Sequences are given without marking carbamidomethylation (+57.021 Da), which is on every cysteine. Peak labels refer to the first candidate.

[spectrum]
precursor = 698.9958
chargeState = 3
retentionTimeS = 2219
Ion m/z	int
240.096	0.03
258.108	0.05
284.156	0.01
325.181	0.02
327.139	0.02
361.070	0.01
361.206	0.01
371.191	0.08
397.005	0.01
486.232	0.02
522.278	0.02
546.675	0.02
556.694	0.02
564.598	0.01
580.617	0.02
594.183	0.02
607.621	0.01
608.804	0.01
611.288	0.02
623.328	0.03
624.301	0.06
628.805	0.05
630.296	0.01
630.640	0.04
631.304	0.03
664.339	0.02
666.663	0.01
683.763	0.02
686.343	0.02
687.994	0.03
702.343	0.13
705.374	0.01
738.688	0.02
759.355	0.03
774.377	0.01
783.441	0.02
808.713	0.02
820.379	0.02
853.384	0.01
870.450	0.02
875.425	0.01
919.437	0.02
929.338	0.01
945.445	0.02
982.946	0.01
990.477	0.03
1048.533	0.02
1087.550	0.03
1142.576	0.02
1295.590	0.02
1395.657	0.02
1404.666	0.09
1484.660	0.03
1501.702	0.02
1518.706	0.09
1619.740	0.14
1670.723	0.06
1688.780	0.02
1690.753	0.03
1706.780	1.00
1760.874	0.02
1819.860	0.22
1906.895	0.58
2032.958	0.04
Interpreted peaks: 1142.576 is y9; 628.805 is y10(2+); 702.343 is y11(2+); 1518.706 is y12; 1619.740 is y13; 1706.780 is y14; 1819.860 is y15; 1906.895 is y16; 1688.780 is y14-H2O; 945.445 is y16-NH3(2+); 258.108 is b3-H2O; 371.191 is b4-H2O
Matches: {"STSISTDFNYGFSDERLR": "90%"}
Mass error: +0.1 ppm
Explained intensity: 67%
Cleavages seen: 8 of 17
Protein's organism: Flavobacterium johnsoniae
Order taken from the database: S1-T2, Y10-R18

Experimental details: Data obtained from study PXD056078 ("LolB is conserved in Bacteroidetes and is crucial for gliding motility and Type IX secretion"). The biological source of the sample is Flavobacterium johnsoniae. The digest was prepared with trypsin. The instrument used was timsTOF Pro.